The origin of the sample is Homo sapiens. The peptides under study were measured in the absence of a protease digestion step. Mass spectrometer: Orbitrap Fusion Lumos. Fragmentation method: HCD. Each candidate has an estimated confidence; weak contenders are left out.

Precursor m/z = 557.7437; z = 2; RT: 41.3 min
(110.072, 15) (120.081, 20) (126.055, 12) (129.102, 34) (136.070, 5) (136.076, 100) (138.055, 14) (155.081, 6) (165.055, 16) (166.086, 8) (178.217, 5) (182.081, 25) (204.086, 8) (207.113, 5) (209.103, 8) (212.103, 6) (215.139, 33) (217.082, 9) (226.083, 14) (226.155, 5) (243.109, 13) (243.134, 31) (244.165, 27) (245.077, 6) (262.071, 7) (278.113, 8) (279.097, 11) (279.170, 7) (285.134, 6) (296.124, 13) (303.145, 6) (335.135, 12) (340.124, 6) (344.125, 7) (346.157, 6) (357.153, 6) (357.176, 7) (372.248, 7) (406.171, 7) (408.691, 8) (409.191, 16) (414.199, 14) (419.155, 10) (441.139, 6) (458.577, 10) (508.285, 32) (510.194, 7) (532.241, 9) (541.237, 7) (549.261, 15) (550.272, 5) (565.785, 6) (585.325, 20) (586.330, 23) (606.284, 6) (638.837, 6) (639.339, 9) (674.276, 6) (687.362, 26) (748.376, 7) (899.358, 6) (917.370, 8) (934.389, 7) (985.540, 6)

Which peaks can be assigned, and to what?
y1 at 182.08, y2 at 296.12, b2 at 243.13, b3 at 357.18, b4 at 414.20, y2-H2O at 278.11, y2-NH3 at 279.10, y3-H2O at 406.17, b6-NH3 at 674.28, a2 at 215.14, internal NGY at 335.14, internal NQN at 357.15, Imm-Y at 136.08

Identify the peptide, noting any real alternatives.
1. LENGYNQNY (confidence 99%)

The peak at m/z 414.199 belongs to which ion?
m/z 414.199 is assigned as b4, that is, the first 4 residues (LENG), charge 1+.

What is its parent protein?
Complement factor H-related protein 3 (CFHR3, Q02985), residues 92 to 100 (not unique: other genes encoding it, 1).

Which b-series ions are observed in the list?
b2, b3 and b4.

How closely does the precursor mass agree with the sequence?
The calculated m/z is 557.7436, so the error is +0.1 ppm.